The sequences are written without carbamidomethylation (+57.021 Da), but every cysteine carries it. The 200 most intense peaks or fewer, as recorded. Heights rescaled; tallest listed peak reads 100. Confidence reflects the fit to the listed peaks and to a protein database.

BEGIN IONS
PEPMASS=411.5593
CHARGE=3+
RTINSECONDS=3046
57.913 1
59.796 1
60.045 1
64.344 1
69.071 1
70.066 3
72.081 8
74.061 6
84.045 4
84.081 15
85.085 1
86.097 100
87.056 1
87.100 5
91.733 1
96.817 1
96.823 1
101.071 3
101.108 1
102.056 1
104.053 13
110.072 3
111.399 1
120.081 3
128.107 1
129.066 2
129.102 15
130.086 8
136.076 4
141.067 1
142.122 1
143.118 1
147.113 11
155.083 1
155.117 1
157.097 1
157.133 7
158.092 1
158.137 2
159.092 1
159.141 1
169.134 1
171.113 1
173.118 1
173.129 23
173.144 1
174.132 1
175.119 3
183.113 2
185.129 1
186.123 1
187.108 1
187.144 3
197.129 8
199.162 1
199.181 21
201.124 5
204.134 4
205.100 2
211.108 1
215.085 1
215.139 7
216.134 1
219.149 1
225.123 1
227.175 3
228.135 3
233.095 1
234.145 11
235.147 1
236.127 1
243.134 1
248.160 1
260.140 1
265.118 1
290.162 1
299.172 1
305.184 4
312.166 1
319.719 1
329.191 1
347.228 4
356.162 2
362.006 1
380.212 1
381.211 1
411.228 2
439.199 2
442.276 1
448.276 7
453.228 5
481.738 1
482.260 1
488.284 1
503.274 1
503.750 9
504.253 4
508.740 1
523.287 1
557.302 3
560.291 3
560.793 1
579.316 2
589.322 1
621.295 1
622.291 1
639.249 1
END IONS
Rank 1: LLTWREETGK
Match confidence: 99%
Formula: C55H89N15O17 | Mass error: -0.0 ppm | Source protein: Ketol-acid reductoisomerase (NADP(+)) (ilvC, P58256) | Location: 327-336 | Measured neutral mass: 1231.656 Da | Order not shown by the fragments: W4-E7
Fragment ions:
74.06 → y1++
84.05 → immonium E-H2O
84.08 → immonium K-NH3
85.09 → immonium K-NH3 13C
86.10 → immonium L/I
87.10 → immonium L/I 13C
101.11 → immonium K
102.06 → immonium E
129.10 → y1-H2O
130.09 → y1-NH3
147.11 → y1
159.09 → immonium W
186.12 → y2-H2O
187.11 → y2-NH3
187.14 → internal-LT-CO
197.13 → internal-LT-H2O
199.18 → a2
204.13 → y2
215.14 → internal-LT
227.18 → b2
305.18 → y3
453.23 → y7++
503.75 → y8++
504.25 → y8++ 13C
560.29 → y9++
560.79 → y9++ 13C

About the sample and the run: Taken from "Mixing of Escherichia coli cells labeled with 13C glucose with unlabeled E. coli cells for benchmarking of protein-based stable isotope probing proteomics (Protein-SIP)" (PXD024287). The sample was taken from Escherichia coli. The protease here was trypsin. Acquired on Q Exactive Plus with HCD.